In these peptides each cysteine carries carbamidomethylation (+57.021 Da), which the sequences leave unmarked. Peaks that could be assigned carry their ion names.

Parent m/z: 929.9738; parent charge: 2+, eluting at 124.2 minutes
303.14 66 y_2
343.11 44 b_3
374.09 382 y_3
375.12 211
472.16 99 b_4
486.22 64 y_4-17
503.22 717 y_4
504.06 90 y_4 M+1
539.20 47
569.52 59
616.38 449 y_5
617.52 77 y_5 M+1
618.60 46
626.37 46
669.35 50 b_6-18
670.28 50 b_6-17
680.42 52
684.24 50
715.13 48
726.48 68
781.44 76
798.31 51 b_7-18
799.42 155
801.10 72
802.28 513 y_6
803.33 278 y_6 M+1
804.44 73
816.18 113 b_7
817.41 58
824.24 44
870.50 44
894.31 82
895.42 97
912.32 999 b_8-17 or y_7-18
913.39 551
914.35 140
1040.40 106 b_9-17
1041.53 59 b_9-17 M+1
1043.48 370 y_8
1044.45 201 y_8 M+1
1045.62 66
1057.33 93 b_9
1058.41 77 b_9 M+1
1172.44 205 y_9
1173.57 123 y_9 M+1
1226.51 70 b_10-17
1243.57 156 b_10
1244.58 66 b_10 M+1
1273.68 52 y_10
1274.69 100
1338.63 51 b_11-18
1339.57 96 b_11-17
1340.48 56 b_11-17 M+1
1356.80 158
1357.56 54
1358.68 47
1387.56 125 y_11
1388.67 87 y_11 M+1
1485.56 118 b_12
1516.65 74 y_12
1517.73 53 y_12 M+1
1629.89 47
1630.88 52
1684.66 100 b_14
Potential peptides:
1. TQLENTEIQWLEAQR (near certain, 99%)
Monoisotopic mass: 1857.9221 Da
Bond coverage: 11 of 14
Organism: Escherichia coli
Observed mass: 1857.933 Da
Order not shown by the fragments: T1-L3, I8-Q9

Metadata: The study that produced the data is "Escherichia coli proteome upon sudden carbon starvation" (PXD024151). Sample organism: Escherichia coli. Experimental condition: material: cells. Digestion: trypsin. Instrument: LTQ Orbitrap Elite; fragmentation: CID. Fragment tolerance: 0.5 m/z.